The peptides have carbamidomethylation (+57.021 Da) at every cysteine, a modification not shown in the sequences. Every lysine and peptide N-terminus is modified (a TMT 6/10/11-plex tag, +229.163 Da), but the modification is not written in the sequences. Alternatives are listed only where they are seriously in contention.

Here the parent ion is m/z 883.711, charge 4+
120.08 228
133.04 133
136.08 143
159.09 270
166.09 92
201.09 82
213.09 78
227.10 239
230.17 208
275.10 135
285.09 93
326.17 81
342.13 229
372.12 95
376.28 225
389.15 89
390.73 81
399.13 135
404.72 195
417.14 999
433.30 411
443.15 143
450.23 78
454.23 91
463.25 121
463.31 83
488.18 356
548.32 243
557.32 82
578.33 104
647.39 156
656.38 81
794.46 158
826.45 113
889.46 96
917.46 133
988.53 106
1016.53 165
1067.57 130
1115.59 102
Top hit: TPEVTCVVVDLDPEDPEVQISWFVDGK (90%)
PTMs: only the fixed ones
Chemical formula: C153[13C]8H249N33[15N]2O51S
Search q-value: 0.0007
Fragment assignments: 433.30 [y2] | 159.09 [W immonium] | 548.32 [y3] | 342.13 [internal DPE] | 120.08 [F immonium] | 376.28 [y1] | 230.17 [whole tag] | 1016.53 [b7] | 794.46 [y5] | 647.39 [y4] | 917.46 [b6] | 133.04 [C(cam) immonium] | 1067.57 [y7] | 988.53 [a7] | 1115.59 [b8] | 889.46 [a6] | 454.23 [internal PEVQ] | 557.32 [b3] | 656.38 [b4] | 326.17 [internal PEV]

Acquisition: This sample is of Canis lupus origin. Serum proteomes of dogs were compared across four groups: healthy controls, idiopathic epilepsy with antiepileptic medication, idiopathic epilepsy without medication, and structural epilepsy. Samples were labeled with TMT six-plex and pooled with an internal standard. Recorded for this sample: material: serum. The digesting enzyme was trypsin. The mass spectrometer used for acquisition was Q Exactive.